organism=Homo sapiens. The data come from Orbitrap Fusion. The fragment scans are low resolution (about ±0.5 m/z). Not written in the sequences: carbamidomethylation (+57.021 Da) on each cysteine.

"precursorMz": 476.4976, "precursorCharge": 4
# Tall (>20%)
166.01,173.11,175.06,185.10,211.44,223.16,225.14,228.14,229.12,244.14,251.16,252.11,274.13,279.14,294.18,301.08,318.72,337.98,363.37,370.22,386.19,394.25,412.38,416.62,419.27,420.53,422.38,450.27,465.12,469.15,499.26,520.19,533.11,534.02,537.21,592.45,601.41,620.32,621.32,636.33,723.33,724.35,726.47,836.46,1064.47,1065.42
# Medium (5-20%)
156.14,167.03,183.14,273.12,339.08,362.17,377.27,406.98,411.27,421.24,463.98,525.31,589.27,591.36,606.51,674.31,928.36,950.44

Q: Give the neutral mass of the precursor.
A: 1901.961 Da, found by subtracting 1.00728 from the m/z and multiplying the difference by 4.

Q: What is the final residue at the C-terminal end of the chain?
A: Arginine [R].

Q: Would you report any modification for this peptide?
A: Yes. To be listed: a heavy SILAC label on R16.

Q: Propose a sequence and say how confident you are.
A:
* INSHHLHNNISHINSR[Label:13C(6)15N(4)] | confident

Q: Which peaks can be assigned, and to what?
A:
m/z 185.10: y1
m/z 386.19: y3
m/z 499.26: y4
m/z 636.33: y5
m/z 723.33: y6
m/z 362.17: y6++
m/z 836.46: y7
m/z 950.44: y8
m/z 1064.47: y9
m/z 533.11: y9++
m/z 601.41: y10++
m/z 726.47: y12++
m/z 228.14: b2
m/z 589.27: b5
m/z 394.25: b10+++
m/z 592.45: y10-H2O++
m/z 525.31: b9-H2O++
m/z 674.31: a6
m/z 318.72: y5++ or b8+++
m/z 724.35: y6 isotope

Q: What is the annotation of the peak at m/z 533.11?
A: That's y9++ at m/z 533.11, in other words the last 9 residues (NNISHINSR), charge 2+.

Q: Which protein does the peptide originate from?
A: Integrator complex subunit 6-like (INTS6L, Q5JSJ4), residues 843 to 858.